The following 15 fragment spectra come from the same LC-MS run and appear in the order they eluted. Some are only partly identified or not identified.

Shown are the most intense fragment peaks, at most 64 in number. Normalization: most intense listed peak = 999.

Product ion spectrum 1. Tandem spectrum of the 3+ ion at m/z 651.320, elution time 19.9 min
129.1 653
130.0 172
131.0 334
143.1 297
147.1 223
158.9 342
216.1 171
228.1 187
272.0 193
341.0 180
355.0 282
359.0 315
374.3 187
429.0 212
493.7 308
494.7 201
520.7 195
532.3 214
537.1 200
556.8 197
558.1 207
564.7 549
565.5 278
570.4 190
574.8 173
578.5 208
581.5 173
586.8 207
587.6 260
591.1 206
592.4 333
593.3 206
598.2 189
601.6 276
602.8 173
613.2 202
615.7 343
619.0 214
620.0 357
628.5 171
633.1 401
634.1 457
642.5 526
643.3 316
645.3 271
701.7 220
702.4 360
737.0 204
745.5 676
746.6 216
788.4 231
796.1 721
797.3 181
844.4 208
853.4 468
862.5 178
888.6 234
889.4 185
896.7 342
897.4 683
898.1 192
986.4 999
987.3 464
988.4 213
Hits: {"GTSDTSSNSKPTNSNVNLK picked at isotope +1": "99%"}
Modifications: none
Elemental formula: C77H131N25O34
Matched intensity: 42%
Ion assignments:
mz,ion
129.1,y1-18
131.0,a2
147.1,y1
158.9,b2
228.1,b3-18
374.3,y3
493.7,y9^2
558.1,y10^2
570.4,y5-17
587.6,y5
601.6,y11^2
645.3,p-18^3
745.5,y14^2
788.4,y7
796.1,y15^2
853.4,y16^2
889.4,y8
897.4,y17^2
986.4,y9
987.3,y9 M+1

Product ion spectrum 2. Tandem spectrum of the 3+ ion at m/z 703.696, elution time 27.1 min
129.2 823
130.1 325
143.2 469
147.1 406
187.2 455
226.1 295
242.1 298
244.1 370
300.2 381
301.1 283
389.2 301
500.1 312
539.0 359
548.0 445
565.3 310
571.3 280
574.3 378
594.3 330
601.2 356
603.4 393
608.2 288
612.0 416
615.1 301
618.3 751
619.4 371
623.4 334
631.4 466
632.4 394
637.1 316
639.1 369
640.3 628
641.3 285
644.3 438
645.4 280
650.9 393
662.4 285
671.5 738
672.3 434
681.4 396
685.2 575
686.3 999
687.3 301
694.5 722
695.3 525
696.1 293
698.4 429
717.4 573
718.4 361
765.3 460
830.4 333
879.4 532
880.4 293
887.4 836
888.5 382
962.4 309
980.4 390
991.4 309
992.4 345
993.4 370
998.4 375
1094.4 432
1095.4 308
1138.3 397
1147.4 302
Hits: {"TINH(+57.02)LENTNQGLVNDKNK": "55%", "TINHLE(+57.02)NTNQGLVNDKNK": "10%", "(+57.02)-TINHLENTNQGLVNDKNK": "5%"}
Too few site-determining ions to place the modification firmly.
Ion assignments (best match):
mz,ion
147.1,y1
187.2,a2
389.2,y3
548.0,b9^2
565.3,y10^2
612.0,b10^2
618.3,y5
619.4,y5 M+1
640.3,b11^2
717.4,y6
765.3,b6
830.4,y7
879.4,b7
880.4,b7 M+1
887.4,y8
888.5,y8 M+1
980.4,b8

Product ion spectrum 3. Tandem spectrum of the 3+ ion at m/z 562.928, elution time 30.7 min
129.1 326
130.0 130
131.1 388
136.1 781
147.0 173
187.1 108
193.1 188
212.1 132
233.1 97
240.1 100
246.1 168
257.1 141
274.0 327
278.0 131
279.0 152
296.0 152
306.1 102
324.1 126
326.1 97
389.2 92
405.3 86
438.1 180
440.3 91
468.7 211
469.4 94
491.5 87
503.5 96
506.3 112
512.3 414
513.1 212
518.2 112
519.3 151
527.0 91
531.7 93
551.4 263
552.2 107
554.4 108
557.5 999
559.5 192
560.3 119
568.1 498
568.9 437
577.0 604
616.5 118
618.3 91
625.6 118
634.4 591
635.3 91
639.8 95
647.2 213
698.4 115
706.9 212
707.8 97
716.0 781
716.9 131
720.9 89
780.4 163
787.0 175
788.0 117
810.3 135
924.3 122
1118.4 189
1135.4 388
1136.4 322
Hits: {"LC(+57.02)YNPNNYEENKK picked at isotope +1": "99%"}
Modifications: carbamidomethylation on C2
Elemental formula: C72H108N20O25S
Matched intensity: 34%
Ion assignments:
mz,ion
129.1,y1-18
136.1,immonium Y
147.0,y1
246.1,a2
257.1,y2-18
274.0,b2
324.1,y5^2
389.2,y3
518.2,y4
568.1,y9^2
625.6,y10^2
647.2,y5
706.9,y11^2
787.0,y12^2
810.3,y6
924.3,y7
1118.4,y9-17
1135.4,y9
1136.4,y9 M+1

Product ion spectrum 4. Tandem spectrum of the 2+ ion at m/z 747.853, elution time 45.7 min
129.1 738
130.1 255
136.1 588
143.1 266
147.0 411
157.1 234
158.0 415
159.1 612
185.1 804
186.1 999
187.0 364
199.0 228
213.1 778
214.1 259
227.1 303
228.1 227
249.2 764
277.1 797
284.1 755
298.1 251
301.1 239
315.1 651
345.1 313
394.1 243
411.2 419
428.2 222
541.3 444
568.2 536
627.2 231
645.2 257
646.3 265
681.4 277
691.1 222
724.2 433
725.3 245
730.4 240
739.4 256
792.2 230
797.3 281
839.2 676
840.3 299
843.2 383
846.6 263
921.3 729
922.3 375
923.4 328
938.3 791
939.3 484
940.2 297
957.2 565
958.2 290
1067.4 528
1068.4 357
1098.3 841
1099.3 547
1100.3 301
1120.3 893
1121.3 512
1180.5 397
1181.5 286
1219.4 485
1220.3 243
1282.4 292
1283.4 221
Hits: {"VIAIC(+57.02)VDGSE(+57.02)C(+57.02)SK": "70%"}
Ion assignments:
mz,ion
147.0,y1
185.1,a2
213.1,b2
284.1,b3
394.1,y3
724.2,y6
725.3,y6 M+1
839.2,y7
840.3,y7 M+1
938.3,y8
939.3,y8 M+1
1098.3,y9
1099.3,y9 M+1
1282.4,y11
1283.4,y11 M+1

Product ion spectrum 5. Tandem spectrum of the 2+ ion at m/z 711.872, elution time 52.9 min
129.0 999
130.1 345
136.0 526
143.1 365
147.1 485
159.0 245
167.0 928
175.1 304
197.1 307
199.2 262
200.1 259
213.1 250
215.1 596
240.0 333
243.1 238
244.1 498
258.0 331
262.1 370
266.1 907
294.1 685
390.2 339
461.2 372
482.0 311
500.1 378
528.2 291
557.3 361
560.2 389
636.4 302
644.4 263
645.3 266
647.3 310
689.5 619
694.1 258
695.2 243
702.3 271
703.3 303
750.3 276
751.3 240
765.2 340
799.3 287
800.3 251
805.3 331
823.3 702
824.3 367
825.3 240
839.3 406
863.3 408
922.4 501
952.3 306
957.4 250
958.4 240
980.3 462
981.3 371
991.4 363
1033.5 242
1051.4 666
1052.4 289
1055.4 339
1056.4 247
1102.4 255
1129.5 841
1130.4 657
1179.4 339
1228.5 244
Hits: {"H(+57.02)VGDLGNIVAGADK": "65%", "(+57.02)-HVGDLGNIVAGADK": "25%"}
Too few site-determining ions to place the modification firmly.
Ion assignments (best match):
mz,ion
129.0,y1-18
147.1,y1
167.0,a1
262.1,y2
266.1,a2
294.1,b2
390.2,y4
461.2,y5
560.2,y6
636.4,b6
750.3,b7
863.3,b8
957.4,y10
1033.5,b10
1129.5,y12
1130.4,y12 M+1
1228.5,y13

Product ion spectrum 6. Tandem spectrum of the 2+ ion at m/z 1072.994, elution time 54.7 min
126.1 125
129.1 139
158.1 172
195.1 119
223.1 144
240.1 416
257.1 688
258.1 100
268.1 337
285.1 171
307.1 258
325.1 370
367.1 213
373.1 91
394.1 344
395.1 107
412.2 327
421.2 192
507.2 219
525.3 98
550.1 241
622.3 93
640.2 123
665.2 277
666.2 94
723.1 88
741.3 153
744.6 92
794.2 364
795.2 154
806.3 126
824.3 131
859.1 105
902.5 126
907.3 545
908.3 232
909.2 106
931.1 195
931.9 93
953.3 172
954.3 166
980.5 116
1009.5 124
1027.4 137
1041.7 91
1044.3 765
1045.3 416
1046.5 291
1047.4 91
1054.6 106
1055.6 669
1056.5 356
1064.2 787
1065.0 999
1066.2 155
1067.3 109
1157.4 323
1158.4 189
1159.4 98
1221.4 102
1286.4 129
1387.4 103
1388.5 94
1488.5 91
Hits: {"(+57.02)-QVGSLDTTELHLEDENC(+57.02)K": "35%"}
Ion assignments:
mz,ion
158.1,a1
257.1,a2
268.1,b2-17
285.1,b2
307.1,y2
325.1,b3-17
412.2,b4-17
421.2,y3
525.3,b5-17
550.1,y4
640.2,b6-17
665.2,y5
666.2,y5 M+1
741.3,b7-17
794.2,y6
795.2,y6 M+1
859.1,y14^2
902.5,y15^2
907.3,y7
908.3,y7 M+1
931.1,y16^2
980.5,y17^2
1027.4,y8-17
1044.3,y8
1045.3,y8 M+1
1064.2,p-18^2
1157.4,y9
1158.4,y9 M+1
1221.4,b11-17
1286.4,y10
1387.4,y11
1388.5,y11 M+1
1488.5,y12

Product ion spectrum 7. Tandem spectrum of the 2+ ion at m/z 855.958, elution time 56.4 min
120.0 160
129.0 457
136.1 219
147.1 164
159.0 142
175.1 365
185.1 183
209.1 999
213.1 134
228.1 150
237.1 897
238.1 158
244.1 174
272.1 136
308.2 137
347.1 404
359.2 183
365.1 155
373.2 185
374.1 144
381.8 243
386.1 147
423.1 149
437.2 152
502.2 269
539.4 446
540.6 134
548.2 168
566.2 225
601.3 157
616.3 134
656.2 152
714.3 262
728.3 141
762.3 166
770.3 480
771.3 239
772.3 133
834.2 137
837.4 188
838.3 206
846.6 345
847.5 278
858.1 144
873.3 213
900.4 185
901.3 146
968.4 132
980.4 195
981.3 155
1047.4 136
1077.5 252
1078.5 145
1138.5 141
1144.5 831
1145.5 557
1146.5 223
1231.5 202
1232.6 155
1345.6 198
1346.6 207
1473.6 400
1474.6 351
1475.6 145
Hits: {"HVQNSPFSVLVQAQR picked at isotope +1": "99%"}
Modifications: none
Elemental formula: C75H120N24O22
Matched intensity: 51%
Ion assignments:
mz,ion
120.0,immonium F
175.1,y1
209.1,a2
237.1,b2
347.1,b3-18
365.1,b3
374.1,y3
502.2,y4
548.2,b5-18
566.2,b5
601.3,y5
616.3,y11^2
714.3,y6
846.6,p-18^2
900.4,y8
968.4,a9
1047.4,y9
1144.5,y10
1145.5,y10 M+1
1231.5,y11
1232.6,y11 M+1
1345.6,y12
1346.6,y12 M+1
1473.6,y13
1474.6,y13 M+1

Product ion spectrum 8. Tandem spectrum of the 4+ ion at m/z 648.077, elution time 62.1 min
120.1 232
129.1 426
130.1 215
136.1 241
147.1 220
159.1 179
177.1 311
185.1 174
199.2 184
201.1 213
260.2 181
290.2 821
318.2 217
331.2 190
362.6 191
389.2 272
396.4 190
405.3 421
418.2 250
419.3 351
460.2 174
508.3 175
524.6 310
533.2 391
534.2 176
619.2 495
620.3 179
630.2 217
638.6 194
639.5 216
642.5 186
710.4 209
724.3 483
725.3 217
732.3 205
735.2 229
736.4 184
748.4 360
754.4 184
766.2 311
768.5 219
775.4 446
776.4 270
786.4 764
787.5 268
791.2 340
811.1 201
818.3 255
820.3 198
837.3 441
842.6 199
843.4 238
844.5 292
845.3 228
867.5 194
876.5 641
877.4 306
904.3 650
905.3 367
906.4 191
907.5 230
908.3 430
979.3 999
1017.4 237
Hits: {"HKLESEISEM(+15.99)KQDIEELDSALK picked at isotope +1": "99%"}
Modifications: oxidation on M10
Elemental formula: C109H182N28O42S
Matched intensity: 42%
Ion assignments:
mz,ion
129.1,y1-18
147.1,y1
260.2,y2
331.2,y3
362.6,b6^2
418.2,y4
419.3,b7^2
508.3,b4
524.6,b13^3
533.2,y5
534.2,y5 M+1
724.3,b6
725.3,b6 M+1
768.5,y13^2
775.4,y7
776.4,y7 M+1
786.4,b13^2
837.3,b7
867.5,y15-18^2
876.5,y15^2
904.3,y8
905.3,y8 M+1
907.5,b15^2
1017.4,y9

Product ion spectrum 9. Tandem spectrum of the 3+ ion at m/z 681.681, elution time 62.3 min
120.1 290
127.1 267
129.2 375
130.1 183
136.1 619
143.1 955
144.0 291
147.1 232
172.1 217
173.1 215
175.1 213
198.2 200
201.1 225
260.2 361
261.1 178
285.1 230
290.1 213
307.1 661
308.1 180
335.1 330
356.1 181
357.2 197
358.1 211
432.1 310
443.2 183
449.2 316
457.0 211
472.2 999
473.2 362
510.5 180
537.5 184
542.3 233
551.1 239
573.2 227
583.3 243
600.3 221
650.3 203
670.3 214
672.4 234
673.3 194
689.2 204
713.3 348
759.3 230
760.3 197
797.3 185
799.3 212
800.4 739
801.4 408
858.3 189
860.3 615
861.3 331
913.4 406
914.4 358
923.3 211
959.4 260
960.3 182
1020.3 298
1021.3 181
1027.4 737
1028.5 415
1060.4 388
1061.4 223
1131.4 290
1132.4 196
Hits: {"(+57.02)-LNATNVELATVTADNHFR": "75%"}
Ion assignments:
mz,ion
120.1,immonium F
143.1,a1
175.1,y1
285.1,b2
356.1,b3
457.0,b4
573.2,y4
583.3,b11-18^2
670.3,b6
759.3,y6
799.3,b7
860.3,y7
959.4,y8
960.3,y8 M+1
1060.4,y9
1061.4,y9 M+1
1131.4,y10
1132.4,y10 M+1

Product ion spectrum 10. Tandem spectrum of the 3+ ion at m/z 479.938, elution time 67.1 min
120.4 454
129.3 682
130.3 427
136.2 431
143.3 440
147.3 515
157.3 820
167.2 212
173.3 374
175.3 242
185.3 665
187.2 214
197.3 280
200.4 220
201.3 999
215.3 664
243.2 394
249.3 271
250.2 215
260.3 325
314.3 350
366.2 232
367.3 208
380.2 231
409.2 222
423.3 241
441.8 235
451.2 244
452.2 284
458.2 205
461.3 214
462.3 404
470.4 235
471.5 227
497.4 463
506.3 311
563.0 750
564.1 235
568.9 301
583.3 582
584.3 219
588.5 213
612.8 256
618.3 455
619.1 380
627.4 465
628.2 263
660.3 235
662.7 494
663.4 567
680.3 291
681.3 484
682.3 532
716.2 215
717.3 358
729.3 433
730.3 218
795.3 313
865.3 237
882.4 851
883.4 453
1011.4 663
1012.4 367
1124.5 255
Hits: {"IAELESLVH(+57.02)ELK": "55%", "IAELESLVHE(+57.02)LK": "20%"}
Too few site-determining ions to place the modification firmly.
Ion assignments (best match):
mz,ion
260.3,y2
409.2,b4-18
441.8,y7^2
506.3,y8^2
563.0,y9^2
583.3,y4
584.3,y4 M+1
627.4,y10^2
662.7,y11^2
682.3,y5
795.3,y6
882.4,y7
883.4,y7 M+1
1011.4,y8
1012.4,y8 M+1
1124.5,y9

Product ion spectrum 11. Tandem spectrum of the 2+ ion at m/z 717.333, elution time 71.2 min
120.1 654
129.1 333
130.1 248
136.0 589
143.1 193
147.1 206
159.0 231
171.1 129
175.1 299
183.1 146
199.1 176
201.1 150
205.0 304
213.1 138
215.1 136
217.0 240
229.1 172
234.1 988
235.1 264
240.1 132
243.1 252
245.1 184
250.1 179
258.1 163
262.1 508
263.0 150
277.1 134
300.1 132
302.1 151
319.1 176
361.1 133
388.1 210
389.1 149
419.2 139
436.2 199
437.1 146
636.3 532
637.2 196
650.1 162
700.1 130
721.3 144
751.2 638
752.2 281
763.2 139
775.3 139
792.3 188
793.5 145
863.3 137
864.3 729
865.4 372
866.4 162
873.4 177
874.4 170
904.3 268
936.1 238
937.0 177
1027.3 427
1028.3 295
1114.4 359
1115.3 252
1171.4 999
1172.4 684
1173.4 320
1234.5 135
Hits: {"NFGSYLDSLTC(+57.02)R picked at isotope +1": "99%"}
Modifications: carbamidomethylation on C11
Elemental formula: C61H93N17O21S
Matched intensity: 56%
Ion assignments:
mz,ion
120.1,immonium F
136.0,immonium Y
175.1,y1
234.1,a2
245.1,b2-17
262.1,b2
302.1,b3-17
319.1,b3
388.1,b4-18
436.2,y3
636.3,y5
637.2,y5 M+1
751.2,y6
752.2,y6 M+1
864.3,y7
865.4,y7 M+1
1027.3,y8
1028.3,y8 M+1
1114.4,y9
1115.3,y9 M+1
1171.4,y10
1172.4,y10 M+1

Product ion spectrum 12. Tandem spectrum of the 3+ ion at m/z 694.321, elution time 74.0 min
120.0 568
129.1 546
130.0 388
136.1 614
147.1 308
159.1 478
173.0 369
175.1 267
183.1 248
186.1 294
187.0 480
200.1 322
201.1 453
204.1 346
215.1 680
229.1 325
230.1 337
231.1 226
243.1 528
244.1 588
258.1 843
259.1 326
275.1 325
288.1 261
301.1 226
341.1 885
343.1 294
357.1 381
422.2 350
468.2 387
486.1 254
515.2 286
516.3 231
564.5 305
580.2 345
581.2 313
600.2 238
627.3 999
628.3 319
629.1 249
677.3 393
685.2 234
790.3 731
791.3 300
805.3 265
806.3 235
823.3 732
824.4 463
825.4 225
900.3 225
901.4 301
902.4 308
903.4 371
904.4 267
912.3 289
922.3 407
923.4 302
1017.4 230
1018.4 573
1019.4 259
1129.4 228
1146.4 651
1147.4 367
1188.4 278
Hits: {"AWVENWDEQVENGTFAGK picked at isotope +1": "99%"}
Modifications: none
Elemental formula: C93H130N24O31
Matched intensity: 36%
Ion assignments:
mz,ion
120.0,immonium F
129.1,y1-18
147.1,y1
159.1,immonium W
186.1,y2-18
204.1,y2
230.1,a2
258.1,b2
275.1,y3
357.1,b3
422.2,y4
486.1,b4
580.2,y6
600.2,b5
685.2,b11-18^2 or b11-17^2
805.3,y8-18
823.3,y8
824.4,y8 M+1
901.4,b7
903.4,b15^2
912.3,y16^2
922.3,y9
923.4,y9 M+1

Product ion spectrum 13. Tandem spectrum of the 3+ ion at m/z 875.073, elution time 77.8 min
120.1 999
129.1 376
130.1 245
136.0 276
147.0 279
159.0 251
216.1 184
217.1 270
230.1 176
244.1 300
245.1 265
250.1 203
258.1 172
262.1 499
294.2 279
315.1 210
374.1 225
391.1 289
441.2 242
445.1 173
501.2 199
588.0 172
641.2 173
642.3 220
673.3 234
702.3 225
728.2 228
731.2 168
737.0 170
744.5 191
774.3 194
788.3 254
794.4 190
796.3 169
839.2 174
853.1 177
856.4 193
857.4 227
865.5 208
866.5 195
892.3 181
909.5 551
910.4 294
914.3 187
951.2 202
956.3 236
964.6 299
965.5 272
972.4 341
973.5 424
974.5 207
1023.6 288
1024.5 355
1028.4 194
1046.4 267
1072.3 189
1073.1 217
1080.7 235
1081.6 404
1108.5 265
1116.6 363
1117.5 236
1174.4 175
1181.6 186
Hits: {"FNEANTQGGDSVLDKEEFAEFFK picked at isotope +1": "95%"}
Modifications: none
Elemental formula: C117H168N28O41
Matched intensity: 42%
Ion assignments:
mz,ion
120.1,immonium F
129.1,y1-18
147.0,y1
244.1,b2-18
262.1,b2
294.2,y2
374.1,b3-17
391.1,b3
441.2,y3
445.1,b4-17
641.2,y5
702.3,y11^2
788.3,y6
909.5,y16^2
964.6,y17-18^2
973.5,y17^2
1024.5,y18^2
1028.4,y8-18
1046.4,y8
1116.6,y20^2
1174.4,y9

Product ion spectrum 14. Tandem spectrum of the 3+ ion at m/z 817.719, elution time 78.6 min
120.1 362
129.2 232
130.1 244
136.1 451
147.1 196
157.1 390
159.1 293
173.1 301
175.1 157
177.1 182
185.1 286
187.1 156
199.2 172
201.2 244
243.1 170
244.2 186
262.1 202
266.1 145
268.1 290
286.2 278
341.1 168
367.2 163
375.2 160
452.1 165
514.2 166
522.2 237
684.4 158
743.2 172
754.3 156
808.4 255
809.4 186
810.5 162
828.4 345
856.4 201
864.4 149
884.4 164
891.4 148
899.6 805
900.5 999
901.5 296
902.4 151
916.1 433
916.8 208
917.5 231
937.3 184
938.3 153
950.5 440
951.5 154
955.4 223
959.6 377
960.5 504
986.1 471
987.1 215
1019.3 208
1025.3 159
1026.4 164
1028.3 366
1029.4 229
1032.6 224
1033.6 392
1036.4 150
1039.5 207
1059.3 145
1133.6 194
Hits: {"DADSGDDGKVVYSIEAGSGLGYFK picked at isotope +1": "90%"}
Modifications: none
Elemental formula: C107H160N26O40
Matched intensity: 29%
Ion assignments:
mz,ion
120.1,immonium F
129.2,y1-18
130.1,y1-17
136.1,immonium Y
147.1,y1
159.1,a2
187.1,b2
514.2,y4
684.4,y6
828.4,y8
884.4,b18^2
899.6,y9
960.5,b10
1028.3,y10
1029.4,y10 M+1
1059.3,b11

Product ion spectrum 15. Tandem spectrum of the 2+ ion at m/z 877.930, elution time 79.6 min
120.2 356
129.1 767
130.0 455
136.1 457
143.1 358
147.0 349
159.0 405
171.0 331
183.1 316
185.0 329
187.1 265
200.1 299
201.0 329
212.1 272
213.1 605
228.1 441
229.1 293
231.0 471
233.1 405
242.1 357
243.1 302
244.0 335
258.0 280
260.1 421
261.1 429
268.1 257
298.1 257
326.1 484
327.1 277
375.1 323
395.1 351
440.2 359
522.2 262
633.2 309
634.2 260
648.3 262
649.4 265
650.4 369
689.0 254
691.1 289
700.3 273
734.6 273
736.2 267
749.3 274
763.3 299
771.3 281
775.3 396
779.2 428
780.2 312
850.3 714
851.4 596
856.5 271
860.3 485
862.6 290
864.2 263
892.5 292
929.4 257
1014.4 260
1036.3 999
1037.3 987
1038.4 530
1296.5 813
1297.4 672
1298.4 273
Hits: {"ETLNPYWAEQFDLK picked at isotope +1": "99%"}
Modifications: none
Elemental formula: C82H116N18O25
Matched intensity: 38%
Ion assignments:
mz,ion
120.2,immonium F
129.1,y1-18
136.1,immonium Y
147.0,y1
159.0,immonium W
231.0,b2
242.1,y2-18
260.1,y2
326.1,b3-18
375.1,y3
440.2,b4-18
522.2,y4
650.4,y5
700.3,b6-18
779.2,y6
850.3,y7
1036.3,y8
1296.5,y10
1297.4,y10 M+1

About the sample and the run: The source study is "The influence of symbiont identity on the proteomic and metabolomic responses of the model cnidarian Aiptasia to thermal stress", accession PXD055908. The sample was obtained from Exaiptasia diaphana. Sample details: material: host tissue fraction (symbionts removed). The protease here was trypsin. How were the spectra acquired? On Orbitrap Fusion Lumos, using HCD. Fragments were measured at unit resolution, so match them within 0.5 m/z.